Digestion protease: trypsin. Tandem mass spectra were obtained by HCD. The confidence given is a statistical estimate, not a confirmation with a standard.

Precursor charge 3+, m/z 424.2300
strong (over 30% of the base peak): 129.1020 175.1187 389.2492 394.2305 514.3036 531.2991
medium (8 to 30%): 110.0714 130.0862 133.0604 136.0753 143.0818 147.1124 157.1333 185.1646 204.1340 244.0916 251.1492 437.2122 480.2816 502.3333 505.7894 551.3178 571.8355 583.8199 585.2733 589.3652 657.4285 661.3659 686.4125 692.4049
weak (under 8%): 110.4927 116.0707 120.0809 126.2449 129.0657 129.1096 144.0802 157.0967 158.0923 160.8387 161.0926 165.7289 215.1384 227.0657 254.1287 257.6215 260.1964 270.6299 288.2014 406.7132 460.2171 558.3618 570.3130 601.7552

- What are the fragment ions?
  y1-NH3 (158.0923); y1 (175.1187); b2-NH3 (227.0657); b2 (244.0916); b4^2+ (257.6215); y2 (288.2014); y3 (389.2492); y4 (502.3333); y9-NH3^2+ (505.7894); y9^2+ (514.3036); b5 (585.2733); y5 (589.3652); y6 (686.4125)

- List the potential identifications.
  DQNRAPSLTLR (prob. 99%)

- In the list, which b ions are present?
  b2, b4 and b5.